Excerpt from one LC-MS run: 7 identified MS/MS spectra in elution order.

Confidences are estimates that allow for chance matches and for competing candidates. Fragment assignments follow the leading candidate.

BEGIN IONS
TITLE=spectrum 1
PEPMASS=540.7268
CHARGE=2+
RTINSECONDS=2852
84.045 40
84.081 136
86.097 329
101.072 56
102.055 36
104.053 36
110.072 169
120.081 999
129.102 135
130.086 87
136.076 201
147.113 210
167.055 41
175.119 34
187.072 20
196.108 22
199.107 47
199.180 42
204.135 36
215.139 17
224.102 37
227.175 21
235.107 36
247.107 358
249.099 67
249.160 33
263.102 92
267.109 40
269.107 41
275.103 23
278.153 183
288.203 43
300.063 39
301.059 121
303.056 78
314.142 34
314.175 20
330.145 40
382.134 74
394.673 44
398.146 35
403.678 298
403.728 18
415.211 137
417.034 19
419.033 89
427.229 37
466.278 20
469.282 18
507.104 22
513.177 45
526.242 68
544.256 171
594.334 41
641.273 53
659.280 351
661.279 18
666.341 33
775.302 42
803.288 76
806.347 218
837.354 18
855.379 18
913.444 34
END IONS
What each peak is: 147.113 [y1 +K] | 278.153 [y2 +M] | 415.211 [y3 +H] | 544.256 [y4 +E] | 659.280 [y5 +D] | 330.145 [y5^2+] | 806.347 [y6 +F] | 403.678 [y6^2+] | 275.103 [b2 +[Gln->pyro-Glu]-QY] | 129.102 [y1-H2O] | 130.086 [y1-NH3] | 526.242 [y4-H2O] | 641.273 [y5-H2O] | 394.673 [y6-H2O^2+] | 84.045 [a1] | 247.107 [a2] | 235.107 [FD-CO internal] | 249.099 [EH-H2O internal] | 263.102 [FD internal] | 267.109 [EH internal] | 269.107 [HM internal] | 382.134 [DEH internal] | 398.146 [EHM internal] | 513.177 [DEHM internal] | 84.081 [immonium K-NH3] | 101.072 [immonium Q] | 102.055 [immonium E] | 104.053 [immonium M] | 110.072 [immonium H] | 120.081 [immonium F] | 136.076 [immonium Y]
Sequence: [Gln->pyro-Glu]-QYFDEHMK
Est. probability: 99%
Mods: cyclisation to pyroglutamate on the N-terminus
Molecular formula: C49H65N11O15S
Matched intensity: 75%
Order taken from the database: Q1-Y2

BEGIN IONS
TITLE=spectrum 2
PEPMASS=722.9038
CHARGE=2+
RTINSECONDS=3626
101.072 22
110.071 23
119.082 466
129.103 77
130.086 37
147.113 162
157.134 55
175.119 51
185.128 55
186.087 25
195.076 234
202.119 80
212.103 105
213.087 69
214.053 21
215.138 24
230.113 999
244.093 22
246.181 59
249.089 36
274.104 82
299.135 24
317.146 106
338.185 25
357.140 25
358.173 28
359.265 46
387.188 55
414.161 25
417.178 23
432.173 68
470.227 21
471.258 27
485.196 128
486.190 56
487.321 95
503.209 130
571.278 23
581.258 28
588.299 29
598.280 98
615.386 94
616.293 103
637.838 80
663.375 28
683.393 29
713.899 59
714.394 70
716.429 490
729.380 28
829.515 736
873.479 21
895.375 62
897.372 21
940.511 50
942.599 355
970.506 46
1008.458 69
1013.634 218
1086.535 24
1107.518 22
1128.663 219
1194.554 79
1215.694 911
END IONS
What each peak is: 147.113 [y1 +K] | 246.181 [y2 +V] | 359.265 [y3 +L] | 487.321 [y4 +Q] | 615.386 [y5 +Q] | 716.429 [y6 +T] | 829.515 [y7 +I] | 942.599 [y8 +I] | 1013.634 [y9 +A] | 1128.663 [y10 +D] | 1215.694 [y11 +S] | 230.113 [b2 +TQ] | 317.146 [b3 +S] | 432.173 [b4 +D] | 503.209 [b5 +A] | 616.293 [b6 +I] | 729.380 [b7 +I] | 1086.535 [b10 +TQQ] | 129.103 [y1-H2O] | 130.086 [y1-NH3] | 663.375 [y12-H2O^2+] | 212.103 [b2-H2O] | 213.087 [b2-NH3] | 299.135 [b3-H2O] | 414.161 [b4-H2O] | 485.196 [b5-H2O] | 598.280 [b6-H2O] | 202.119 [a2] | 588.299 [a6] | 713.899 [prec-H2O^2+] | 714.394 [prec-NH3^2+] | 157.134 [AI-CO internal] | 185.128 [AI internal] | 215.138 [IT internal] | 274.104 [SDA internal] | 358.173 [TQQ internal] | 387.188 [SDAI internal] | 471.258 [ITQQ internal] | 101.072 [immonium Q]
Sequence: TQSDAIITQQLVK
Est. probability: 99%
Mods: none
Molecular formula: C62H109N17O22
Matched intensity: 79%
Order taken from the database: T1-Q2

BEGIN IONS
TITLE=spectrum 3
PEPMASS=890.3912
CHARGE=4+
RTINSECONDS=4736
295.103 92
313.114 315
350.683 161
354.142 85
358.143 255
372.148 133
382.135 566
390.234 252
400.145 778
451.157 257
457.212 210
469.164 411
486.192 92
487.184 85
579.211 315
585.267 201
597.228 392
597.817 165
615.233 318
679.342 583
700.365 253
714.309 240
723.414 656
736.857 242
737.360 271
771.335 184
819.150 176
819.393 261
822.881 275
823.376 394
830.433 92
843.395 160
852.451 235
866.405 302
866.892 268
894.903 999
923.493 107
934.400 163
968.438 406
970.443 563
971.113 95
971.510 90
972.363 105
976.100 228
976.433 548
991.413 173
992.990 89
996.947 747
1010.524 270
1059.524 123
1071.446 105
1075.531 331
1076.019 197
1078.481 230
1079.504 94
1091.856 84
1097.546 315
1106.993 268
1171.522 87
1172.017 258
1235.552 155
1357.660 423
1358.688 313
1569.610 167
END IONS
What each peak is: 390.234 [y4] | 723.414 [y7 +PHV] | 852.451 [y8 +E] | 923.493 [y9 +A] | 1010.524 [y10 +S] | 1097.546 [y11 +S] | 1357.660 [y13 +PY] | 679.342 [y13^2+] | 736.857 [y14^2+ +D] | 822.881 [y16^2+ +GD] | 866.405 [y17^2+ +S] | 894.903 [y18^2+ +G] | 968.438 [y19^2+ +F] | 996.947 [y20^2+ +G] | 1078.481 [y21^2+ +Y] | 1106.993 [y22^2+ +G] | 1171.522 [y23^2+ +E] | 1235.552 [y24^2+ +Q] | 976.100 [y28^3+] | 313.114 [b4-NH3] | 400.145 [b5-NH3] | 486.192 [b6-H2O] | 487.184 [b6-NH3] | 615.233 [b7-NH3] | 972.363 [b10-NH3] | 1071.446 [b11-NH3] | 358.143 [PME internal] | 457.212 [PMEV internal] | 585.267 [PMEVQ internal] | 714.309 [PMEVQE internal] | 737.360 [y14^2+ 13C] | 823.376 [y16^2+ 13C] | 976.433 [y28^3+ 13C] | 1172.017 [y23^2+ 13C]
Sequence: QGSGSSQPMEVQEGYGFGSGDDPYSSAEPHVSGVK picked at isotope +1
Est. probability: 90%
Mods: none
Molecular formula: C150H221N41O58S
Matched intensity: 63%
Order taken from the database: Q1-Q7, P8-V11, G20-D21, P23-Y24, P29-V31, S32-K35

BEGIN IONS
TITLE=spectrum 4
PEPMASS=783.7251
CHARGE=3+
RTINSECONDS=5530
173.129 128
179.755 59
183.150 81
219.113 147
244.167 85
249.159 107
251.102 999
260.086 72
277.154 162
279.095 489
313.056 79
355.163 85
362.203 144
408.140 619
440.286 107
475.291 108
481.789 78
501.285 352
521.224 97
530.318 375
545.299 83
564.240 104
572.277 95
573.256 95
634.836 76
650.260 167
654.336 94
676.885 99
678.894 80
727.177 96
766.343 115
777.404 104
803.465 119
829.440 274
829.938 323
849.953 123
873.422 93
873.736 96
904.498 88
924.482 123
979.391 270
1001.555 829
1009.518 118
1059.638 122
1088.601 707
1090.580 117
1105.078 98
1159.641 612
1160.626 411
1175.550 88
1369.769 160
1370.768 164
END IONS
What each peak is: 362.203 [y4] | 475.291 [y5 +L] | 803.465 [y8 +NTL] | 904.498 [y9 +T] | 1001.555 [y10 +P] | 501.285 [y10^2+] | 1088.601 [y11 +S] | 1159.641 [y12 +A] | 1369.769 [y14 +PL] | 849.953 [y17^2+ +SQN] | 279.095 [b2 +DY] | 408.140 [b3 +E] | 521.224 [b4 +I] | 650.260 [b5 +E] | 979.391 [b8 +SQN] | 676.885 [y14-NH3^2+] | 251.102 [a2] | 1370.768 [y14 13C]
Sequence: DYEIESQNPLASPTNTLLGSAK picked at isotope +1
Est. probability: 90%
Mods: none
Molecular formula: C101H162N26O38
Matched intensity: 58%
Order taken from the database: D1-Y2, S6-N8, P9-L10, N15-L17, G19-K22

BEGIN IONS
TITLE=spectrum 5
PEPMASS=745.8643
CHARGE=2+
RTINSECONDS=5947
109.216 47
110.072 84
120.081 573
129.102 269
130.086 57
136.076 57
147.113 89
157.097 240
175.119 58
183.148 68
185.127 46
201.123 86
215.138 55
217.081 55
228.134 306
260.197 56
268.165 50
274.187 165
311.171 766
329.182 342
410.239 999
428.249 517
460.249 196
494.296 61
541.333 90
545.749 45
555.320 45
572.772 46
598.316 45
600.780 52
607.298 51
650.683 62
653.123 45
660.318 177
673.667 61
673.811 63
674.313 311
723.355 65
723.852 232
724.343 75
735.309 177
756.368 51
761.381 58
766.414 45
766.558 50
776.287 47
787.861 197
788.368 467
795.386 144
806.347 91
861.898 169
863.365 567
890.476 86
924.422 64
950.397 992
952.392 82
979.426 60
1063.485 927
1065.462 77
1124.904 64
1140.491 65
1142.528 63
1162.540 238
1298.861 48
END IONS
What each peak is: 175.119 [y1 +R] | 274.187 [y2 +V] | 460.249 [y4 +GE] | 735.309 [y6 +C[Carbamidomethyl]D] | 806.347 [y7 +A] | 863.365 [y8 +G] | 950.397 [y9 +S] | 1063.485 [y10 +L] | 1162.540 [y11 +V] | 157.097 [b1 +[Carbamyl]-L] | 228.134 [b2 +A] | 329.182 [b3 +T] | 428.249 [b4 +V] | 541.333 [b5 +L] | 572.772 [y11-H2O^2+] | 311.171 [b3-H2O] | 410.239 [b4-H2O] | 129.102 [a1] | 201.123 [TV internal]
Sequence: [Carbamyl]-LATVLSGAC[Carbamidomethyl]DGEVR
Est. probability: 99%
Mods: carbamylation on the N-terminus and carbamidomethylation on C9
Molecular formula: C60H103N19O23S
Matched intensity: 61%
Order taken from the database: C9-D10, G11-E12

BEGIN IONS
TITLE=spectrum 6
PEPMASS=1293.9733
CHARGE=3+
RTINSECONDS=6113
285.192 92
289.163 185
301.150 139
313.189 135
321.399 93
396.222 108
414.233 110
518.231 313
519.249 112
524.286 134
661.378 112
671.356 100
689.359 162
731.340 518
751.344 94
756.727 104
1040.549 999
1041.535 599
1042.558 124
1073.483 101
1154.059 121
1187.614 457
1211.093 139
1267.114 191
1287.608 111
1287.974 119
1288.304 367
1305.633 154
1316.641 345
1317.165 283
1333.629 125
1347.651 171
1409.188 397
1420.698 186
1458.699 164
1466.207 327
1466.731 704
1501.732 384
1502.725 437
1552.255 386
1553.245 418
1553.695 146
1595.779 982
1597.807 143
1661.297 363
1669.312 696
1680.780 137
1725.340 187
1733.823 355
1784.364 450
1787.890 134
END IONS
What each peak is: 289.163 [y2 +NR] | 518.231 [y4 +ND] | 731.340 [y6 +NV] | 1040.549 [y9 +PLV] | 1187.614 [y10 +F] | 1316.641 [y11 +E] | 1267.114 [y23^2+] | 1409.188 [y26^2+ +GQV] | 1466.207 [y27^2+ +N] | 1501.732 [y28^2+ +A] | 1552.255 [y29^2+ +T] | 1595.779 [y30^2+ +S] | 1669.312 [y31^2+ +F] | 313.189 [b4] | 414.233 [b5 +T] | 689.359 [b7 +QF] | 1733.823 [y15-NH3] | 396.222 [b5-H2O] | 524.286 [b6-H2O] | 671.356 [b7-H2O] | 285.192 [a4] | 1287.974 [prec-NH3^3+] | 301.150 [ATQ internal] | 1288.304 [prec-NH3^3+ 13C]
Sequence: AGIATQFSTANGQVNLRGPGTSAEFSEFPLVNVNDNR picked at isotope +1
Est. probability: 85%
Mods: none
Molecular formula: C167H260N50O57
Matched intensity: 58%
Order taken from the database: A1-A4, G12-V14, N15-S26, P29-V31, N32-V33, N34-D35, N36-R37

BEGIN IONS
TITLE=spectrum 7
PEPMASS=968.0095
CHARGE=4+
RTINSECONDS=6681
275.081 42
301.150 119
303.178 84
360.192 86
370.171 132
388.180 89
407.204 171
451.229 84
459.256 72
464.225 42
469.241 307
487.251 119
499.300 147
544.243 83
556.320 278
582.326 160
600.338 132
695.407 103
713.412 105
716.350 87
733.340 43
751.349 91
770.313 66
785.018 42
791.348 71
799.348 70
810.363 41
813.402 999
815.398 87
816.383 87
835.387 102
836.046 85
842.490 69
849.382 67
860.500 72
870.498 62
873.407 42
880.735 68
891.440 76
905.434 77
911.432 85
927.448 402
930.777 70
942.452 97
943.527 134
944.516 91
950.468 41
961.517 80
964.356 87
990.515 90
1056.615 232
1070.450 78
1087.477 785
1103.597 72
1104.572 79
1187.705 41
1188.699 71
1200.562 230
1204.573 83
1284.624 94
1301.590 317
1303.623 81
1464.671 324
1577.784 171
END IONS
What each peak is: 303.178 [y2 +QR] | 499.300 [y4 +PV] | 556.320 [y5 +G] | 716.350 [y6 +C[Carbamidomethyl]] | 813.402 [y7 +P] | 407.204 [y7^2+] | 927.448 [y8 +N] | 464.225 [y8^2+] | 1087.477 [y9 +C[Carbamidomethyl]] | 544.243 [y9^2+] | 1200.562 [y10 +I] | 1464.671 [y12 +YT] | 301.150 [b3 +SVN] | 388.180 [b4 +S] | 487.251 [b5 +V] | 600.338 [b6 +L] | 713.412 [b7 +L] | 1187.705 [b11] | 1070.450 [y9-NH3] | 370.171 [b4-H2O] | 469.241 [b5-H2O] | 582.326 [b6-H2O] | 695.407 [b7-H2O] | 943.527 [b9-H2O] | 944.516 [b9-NH3] | 1056.615 [b10-H2O] | 459.256 [a5] | 275.081 [C[Carbamidomethyl]N internal] | 1188.699 [b11 13C]
Sequence: SVNSVLLFTILNPIYSITTDVLYTIC[Carbamidomethyl]NPC[Carbamidomethyl]GPVQR picked at isotope +1
Est. probability: 90%
Mods: carbamidomethylation on C26 and carbamidomethylation on C29
Molecular formula: C174H279N43O52S2
Matched intensity: 66%
Order taken from the database: S1-N3, F8-L11, N12-L22, Y23-T24, P31-V32, Q33-R34

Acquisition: This one is from Homo sapiens. Enzyme: trypsin. Fragmentation type: HCD.